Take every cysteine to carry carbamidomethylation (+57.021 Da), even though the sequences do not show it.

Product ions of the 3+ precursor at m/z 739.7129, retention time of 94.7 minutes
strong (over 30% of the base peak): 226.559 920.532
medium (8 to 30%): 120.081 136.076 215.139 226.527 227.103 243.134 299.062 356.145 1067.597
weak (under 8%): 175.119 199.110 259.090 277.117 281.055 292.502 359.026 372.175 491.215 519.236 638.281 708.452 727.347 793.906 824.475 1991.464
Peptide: LEEFLPEEYFPDALIVHR
Confidence in the match: 90%
Modified residues: none; Elemental formula: C105H153N23O30; Calculated monoisotopic mass: 2216.1154 Da; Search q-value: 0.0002; Precursor neutral mass: 2216.117 Da
Annotation: 120.081 -> F immonium, 136.076 -> Y immonium, 175.119 -> y1, 215.139 -> a2, 243.134 -> b2, 356.145 -> PEE internal, 372.175 -> b3, 519.236 -> b4, 708.452 -> y6, 920.532 -> y8, 1067.597 -> y9

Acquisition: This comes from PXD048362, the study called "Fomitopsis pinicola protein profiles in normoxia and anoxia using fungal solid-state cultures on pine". The specimen is from Fomitopsis pinicola. Digested with trypsin. Which instrument? Orbitrap Exploris 480.